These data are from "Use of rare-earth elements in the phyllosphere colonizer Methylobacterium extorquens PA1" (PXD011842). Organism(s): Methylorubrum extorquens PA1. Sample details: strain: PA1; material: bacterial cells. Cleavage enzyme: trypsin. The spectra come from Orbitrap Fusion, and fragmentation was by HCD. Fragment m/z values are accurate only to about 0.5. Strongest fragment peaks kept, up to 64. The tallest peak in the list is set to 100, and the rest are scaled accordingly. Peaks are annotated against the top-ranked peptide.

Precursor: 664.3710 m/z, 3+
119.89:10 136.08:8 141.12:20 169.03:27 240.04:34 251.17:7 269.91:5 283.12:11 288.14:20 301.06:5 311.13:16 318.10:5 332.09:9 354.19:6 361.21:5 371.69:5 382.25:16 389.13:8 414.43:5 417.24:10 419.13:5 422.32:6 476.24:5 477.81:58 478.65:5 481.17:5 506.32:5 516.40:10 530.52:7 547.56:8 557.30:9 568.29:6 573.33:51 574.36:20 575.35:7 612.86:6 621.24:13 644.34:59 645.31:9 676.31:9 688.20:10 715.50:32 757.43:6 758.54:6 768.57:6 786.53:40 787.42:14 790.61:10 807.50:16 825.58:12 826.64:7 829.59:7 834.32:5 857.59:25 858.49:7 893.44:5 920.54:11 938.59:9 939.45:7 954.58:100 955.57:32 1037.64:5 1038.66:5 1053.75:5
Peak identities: 288.14 = y2; 417.24 = y3; 516.40 = y4; 573.33 = y5; 644.34 = y6; 715.50 = y7; 786.53 = y8; 857.59 = y9; 954.58 = y10; 477.81 = y10(2+); 1053.75 = y11; 251.17 = b2; 621.24 = b6; 825.58 = b8; 938.59 = b9; 1037.64 = b10; 332.09 = b3-18; 807.50 = b8-18; 920.54 = b9-18; 119.89 = imm F; 574.36 = y5 13C; 645.31 = y6 13C; 787.42 = y8 13C; 826.64 = b8 13C; 858.49 = y9 13C; 939.45 = b9 13C; 955.57 = y10 13C
Matches: {"YSVLSAFGLVPAAAAGVEIR": "99%"}
Modified residues: none; Precursor error: +1.2 ppm; Share of listed intensity explained: 65%; Bonds covered: 13 of 19; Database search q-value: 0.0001; Protein's organism: Methylorubrum extorquens